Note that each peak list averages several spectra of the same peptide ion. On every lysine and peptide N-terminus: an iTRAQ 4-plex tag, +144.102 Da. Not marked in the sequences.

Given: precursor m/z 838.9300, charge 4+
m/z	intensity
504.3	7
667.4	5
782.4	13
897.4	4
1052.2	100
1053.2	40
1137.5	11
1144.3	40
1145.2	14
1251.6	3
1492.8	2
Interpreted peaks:
| m/z | ion |
|---|---|
| 1052.2 | y17++ |
| 1144.3 | y19++ |
| 782.4 | b7 |
| 1137.5 | b11 |
| 667.4 | b6 |
| 1492.8 | y10 |
Candidate sequences:
1. GGSTGYDNAVALPAGGRGDEEELSKENVK, probability 0.90
Modified residues: only the fixed ones | Molecular formula: C133[13C]9H230N39[15N]3O51 | Calculated monoisotopic mass: 3351.6908 Da | Matched intensity: 72% | Cleavages seen: 6 of 28 | Protein: Oxygen-evolving enhancer protein 1-2, chloroplastic (PSBO2, Q9S841) | Residues the ladder does not order: G1-Y6, N8-V10, P13-D19, E20-K29

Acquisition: Organism(s): Arabidopsis thaliana. The experiment used CID for fragmentation. Fragment m/z values are accurate only to about 0.5.